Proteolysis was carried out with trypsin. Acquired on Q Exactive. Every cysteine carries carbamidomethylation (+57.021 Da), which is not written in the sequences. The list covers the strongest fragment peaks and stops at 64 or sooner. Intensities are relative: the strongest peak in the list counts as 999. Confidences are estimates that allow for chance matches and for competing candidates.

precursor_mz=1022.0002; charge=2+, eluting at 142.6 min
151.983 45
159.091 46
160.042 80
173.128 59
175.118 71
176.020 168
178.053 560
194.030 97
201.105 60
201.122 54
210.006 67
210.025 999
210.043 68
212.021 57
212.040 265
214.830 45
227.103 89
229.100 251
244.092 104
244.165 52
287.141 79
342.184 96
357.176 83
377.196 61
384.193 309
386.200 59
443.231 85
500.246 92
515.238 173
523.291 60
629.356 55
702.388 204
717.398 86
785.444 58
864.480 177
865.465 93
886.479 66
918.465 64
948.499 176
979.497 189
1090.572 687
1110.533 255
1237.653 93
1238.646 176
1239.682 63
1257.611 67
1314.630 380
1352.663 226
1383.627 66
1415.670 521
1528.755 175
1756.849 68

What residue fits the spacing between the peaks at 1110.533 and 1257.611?
Spacing 147.078 -> phenylalanine (F), residue mass 147.068.

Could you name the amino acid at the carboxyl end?
Arginine (R).

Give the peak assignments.
y1 +R 175.118; y6 702.388; y8 +NY 979.497; y9 +M 1110.533; y10 +F 1257.611; y11 +G 1314.630; y12 +T 1415.670; y13 +I 1528.755; y15 +PM 1756.849; b2 +(+42.01)-ML 287.141; b3 +P 384.193; b4 +M 515.238; LPM internal 342.184; PMIT internal 443.231

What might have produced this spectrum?
(+42.01)-MLPMITGFMNYGQQTLR 0.99

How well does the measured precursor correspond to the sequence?
theoretical_mz=1021.9967; error=+3.5 ppm.

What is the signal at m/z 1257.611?
m/z: 1257.611 | Ion: y10 | Description: the last 10 residues (FMNYGQQTLR), charge 1+

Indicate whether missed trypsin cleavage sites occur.
Missed cleavages: none.

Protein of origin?
NAD(P)H-quinone oxidoreductase subunit I, chloroplastic (ndhI, P56755), residues 1 to 17.